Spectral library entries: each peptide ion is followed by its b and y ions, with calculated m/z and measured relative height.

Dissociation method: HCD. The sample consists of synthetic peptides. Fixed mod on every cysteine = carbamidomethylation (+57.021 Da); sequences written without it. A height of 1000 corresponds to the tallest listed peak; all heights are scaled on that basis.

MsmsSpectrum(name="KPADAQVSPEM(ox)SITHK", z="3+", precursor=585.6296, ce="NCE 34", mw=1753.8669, mass=[147.113, 226.155, 284.172, 306.161, 385.219, 399.211, 412.219, 447.738, 479.737, 498.303, 523.253, 611.315, 710.383, 732.371, 797.415, 813.893, 861.413, 894.468, 958.466, 1023.511, 1045.498], int=[252, 82, 125, 160, 168, 106, 75, 171, 555, 67, 155, 1000, 450, 254, 534, 32, 141, 449, 573, 77, 196], annotation=["y1", "b2", "y2", "b6++", "y3", "b8++", "b4", "b9++", "y8++", "y4", "y9++", "b6", "b7", "y6", "b8", "y15++", "y7", "b9", "y8", "b10", "y9"])

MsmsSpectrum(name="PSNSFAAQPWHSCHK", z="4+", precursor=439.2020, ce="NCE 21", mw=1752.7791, mass=[147.113, 185.092, 284.172, 299.135, 317.813, 334.650, 360.500, 384.179, 386.167, 407.858, 427.690, 444.202, 456.880, 476.216, 531.234, 533.235, 540.246, 575.764, 604.273, 611.283, 612.283, 668.293, 675.310, 684.817, 854.373, 951.425], int=[27, 9, 7, 63, 41, 7, 5, 36, 498, 55, 28, 13, 13, 1000, 188, 234, 119, 681, 228, 926, 195, 65, 46, 8, 7, 150], annotation=["y1", "b2", "y2", "b3", "y7+++", "y5++", "y8+++", "y9+++", "b4", "y10+++", "y6++", "y3", "y11+++", "y7++", "y4", "b5", "y8++", "y9++", "b6", "y10++", "b11++", "y5", "b7", "y11++", "y6", "y7"])

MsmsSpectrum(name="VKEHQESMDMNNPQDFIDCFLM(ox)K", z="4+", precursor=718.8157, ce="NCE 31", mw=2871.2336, mass=[147.113, 228.171, 294.148, 376.190, 407.232, 415.183, 419.706, 471.725, 481.871, 485.227, 494.272, 514.222, 542.740, 545.259, 554.301, 608.260, 622.331, 665.282, 666.802, 715.328, 722.303, 751.373, 770.830, 829.358, 829.371, 834.859, 838.405, 892.372, 942.442, 965.907, 969.446, 1084.473, 1089.511, 1204.538, 1215.513, 1329.556, 1429.649, 1443.599], int=[160, 56, 341, 71, 211, 54, 95, 34, 70, 72, 107, 168, 414, 54, 197, 275, 92, 512, 41, 362, 972, 126, 60, 1000, 1000, 52, 58, 363, 391, 115, 99, 180, 259, 362, 109, 62, 74, 157], annotation=["y1", "b2", "y2", "b6++", "y3", "y6++", "b7++", "y7++", "b12+++", "b8++", "b4", "b13+++", "b9++", "y8++", "y4", "b10++", "b5", "b11++", "y10++", "y11++", "b12++", "b6", "b13++", "y6", "y13++", "b14++", "b7", "b15++", "y7", "b16++", "b8", "b9", "y8", "y9", "b10", "b11", "y11", "b12"])

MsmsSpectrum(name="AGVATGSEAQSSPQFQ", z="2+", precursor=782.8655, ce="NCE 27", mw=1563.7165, mass=[129.066, 147.076, 228.134, 294.145, 299.171, 400.219, 422.203, 519.256, 606.288, 673.315, 693.320, 744.352, 821.379, 872.411, 892.416, 959.443, 1046.475, 1266.560, 1271.586, 1418.655], int=[28, 875, 177, 665, 103, 37, 37, 1000, 149, 88, 57, 115, 40, 157, 54, 81, 177, 43, 216, 111], annotation=["b2", "y1", "b3", "y2", "b4", "b5", "y3", "y4", "y5", "b8", "y6", "b9", "y7", "b10", "y8", "b11", "b12", "y12", "b14", "b15"])

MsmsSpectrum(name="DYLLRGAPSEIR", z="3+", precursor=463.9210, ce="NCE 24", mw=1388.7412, mass=[175.119, 279.098, 288.203, 301.169, 392.182, 443.249, 443.743, 499.791, 504.278, 505.266, 556.333, 601.330, 637.864, 718.388, 789.425], int=[44, 162, 64, 210, 18, 38, 14, 310, 70, 13, 1000, 225, 16, 19, 89], annotation=["y1", "b2", "y2", "y5++", "b3", "y8++", "b8++", "y9++", "y4", "b4", "y10++", "y5", "y11++", "b6", "b7"])